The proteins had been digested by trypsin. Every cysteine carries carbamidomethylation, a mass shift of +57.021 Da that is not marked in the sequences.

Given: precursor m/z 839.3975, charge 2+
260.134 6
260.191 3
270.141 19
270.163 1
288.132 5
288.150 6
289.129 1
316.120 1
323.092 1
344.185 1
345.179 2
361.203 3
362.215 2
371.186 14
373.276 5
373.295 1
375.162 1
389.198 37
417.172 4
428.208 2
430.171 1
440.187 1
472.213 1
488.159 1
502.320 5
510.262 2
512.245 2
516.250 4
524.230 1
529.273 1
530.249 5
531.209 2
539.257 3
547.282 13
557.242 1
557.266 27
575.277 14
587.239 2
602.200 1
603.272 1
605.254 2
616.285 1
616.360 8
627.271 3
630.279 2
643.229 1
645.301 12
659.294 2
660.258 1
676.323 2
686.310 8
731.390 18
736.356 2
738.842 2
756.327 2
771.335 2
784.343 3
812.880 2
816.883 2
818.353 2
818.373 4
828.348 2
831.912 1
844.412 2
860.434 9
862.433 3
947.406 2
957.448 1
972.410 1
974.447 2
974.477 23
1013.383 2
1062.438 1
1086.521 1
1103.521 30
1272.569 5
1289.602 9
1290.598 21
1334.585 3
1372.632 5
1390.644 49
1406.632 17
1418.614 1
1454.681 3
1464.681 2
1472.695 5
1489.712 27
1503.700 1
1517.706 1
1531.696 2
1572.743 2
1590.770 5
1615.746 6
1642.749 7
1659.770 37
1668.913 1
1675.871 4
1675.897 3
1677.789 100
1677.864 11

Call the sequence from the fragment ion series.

For precursor m/z 839.3975 and charge 2+: neutral mass 1676.780 Da.

y-ion series, C-terminus onward, starting at 19.018 (water plus a proton):
y ion 373.276: +354.258 = a gap, left open
y ion 502.320: +129.044 = E
y ion 616.360: +114.040 = N
y ion 731.390: +115.030 = D
y ion 860.434: +129.044 = E
y ion 974.477: +114.043 = N
y ion 1103.521: +129.044 = E
y ion 1289.602: +186.081 = W
y ion 1390.644: +101.042 = T
y ion 1489.712: +99.068 = V
y ion 1590.770: +101.058 = T
From the last y ion to the intact peptide (MH+): 87.02 = S

The b ions, taken from the N-terminus, build up from a proton (1.007):
b ion 288.150: +287.143 = a gap that fits M + R, or T + W (order open)
b ion 389.198: +101.048 = T
b ion 575.277: +186.079 = W
b ion 818.373: +243.096 = a gap that fits D + Q, or E + N, or G + W (order open)
b ion 947.406: +129.033 = E
b ion 1062.438: +115.032 = D
b ion 1418.614: +356.176 = a gap, left open
b ion 1531.696: +113.082 = L/I
From the last b ion to the whole peptide (MH+ - H2O): 128.08 = K

The complement of y 373.276 lies 113.09 from b 1418.614: L/I

Matched to STVTWENEDNEILK, 1676.789 Da calc. These steps cannot tell L from I.

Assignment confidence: 0.99
Assigned peaks: 270.141 (b3-H2O+), 288.132 (internal TW), 288.150 (b3+), 371.186 (b4-H2O+), 373.276 (y3+), 389.198 (b4+), 430.171 (internal WEN), 488.159 (internal ENED), 502.320 (y4+), 547.282 (a5+), 557.266 (b5-H2O+), 575.277 (b5+), 616.360 (y5+), 645.301 (y10++), 686.310 (b6-H2O+), 731.390 (y6+), 736.356 (y12-H2O++), 818.373 (b7+), 860.434 (y7+), 947.406 (b8+), 957.448 (y8-NH3+), 974.477 (y8+), 1062.438 (b9+), 1103.521 (y9+), 1272.569 (y10-NH3+), 1289.602 (y10+), 1372.632 (y11-H2O+), 1390.644 (y11+), 1418.614 (b12+), 1472.695 (y12-NH3+), 1489.712 (y12+), 1503.700 (a13+), 1531.696 (b13+), 1572.743 (y13-H2O+), 1590.770 (y13+), 1677.789 (p+)